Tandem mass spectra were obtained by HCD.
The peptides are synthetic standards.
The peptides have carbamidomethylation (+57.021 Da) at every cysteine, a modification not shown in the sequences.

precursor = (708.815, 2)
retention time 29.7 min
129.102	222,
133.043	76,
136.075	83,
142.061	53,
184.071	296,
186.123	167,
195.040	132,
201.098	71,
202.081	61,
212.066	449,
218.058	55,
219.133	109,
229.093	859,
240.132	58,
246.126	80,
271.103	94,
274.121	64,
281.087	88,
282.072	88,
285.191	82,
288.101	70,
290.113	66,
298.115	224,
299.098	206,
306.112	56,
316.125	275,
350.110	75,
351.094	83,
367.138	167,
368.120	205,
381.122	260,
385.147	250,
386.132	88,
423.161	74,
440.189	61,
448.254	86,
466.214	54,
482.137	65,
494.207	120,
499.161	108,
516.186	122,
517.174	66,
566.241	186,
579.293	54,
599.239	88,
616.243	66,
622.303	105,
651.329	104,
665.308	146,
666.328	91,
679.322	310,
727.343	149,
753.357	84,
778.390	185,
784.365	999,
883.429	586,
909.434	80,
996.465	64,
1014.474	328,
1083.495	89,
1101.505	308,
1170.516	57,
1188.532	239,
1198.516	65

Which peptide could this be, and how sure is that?
NNSSMVGKYGCLS - confident

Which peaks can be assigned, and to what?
{"133.04": "C(cam) immonium", "136.08": "Y immonium", "184.07": "internal NS-H2O", "186.12": "internal GK", "201.10": "a2", "202.08": "internal NS", "212.07": "b2-NH3", "218.06": "internal GC", "219.13": "y2", "229.09": "b2", "246.13": "internal CL-CO", "274.12": "internal CL", "285.19": "internal VGK", "288.10": "internal SSM-H2O", "298.12": "b3-H2O", "299.10": "b3-NH3", "306.11": "internal SSM", "316.13": "b3", "381.12": "internal YGC", "385.15": "b4-H2O", "386.13": "b4-NH3", "448.25": "internal VGKY", "494.21": "internal YGCL", "516.19": "b5-H2O", "517.17": "b5-NH3", "616.24": "b6-NH3", "727.34": "y6", "784.37": "y7", "883.43": "y8", "996.47": "y9-H2O", "1014.47": "y9", "1083.50": "y10-H2O", "1101.51": "y10", "1170.52": "y11-H2O", "1188.53": "y11"}

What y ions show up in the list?
y2, y6, y7, y8, y9, y10 and y11.

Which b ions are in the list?
b2 and b3.

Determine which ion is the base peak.
m/z 784.365: y7, the last 7 residues (GKYGCLS), charge 1+.

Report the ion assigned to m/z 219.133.
m/z 219.133 is labelled y2, which refers to the last 2 residues (LS), charge 1+.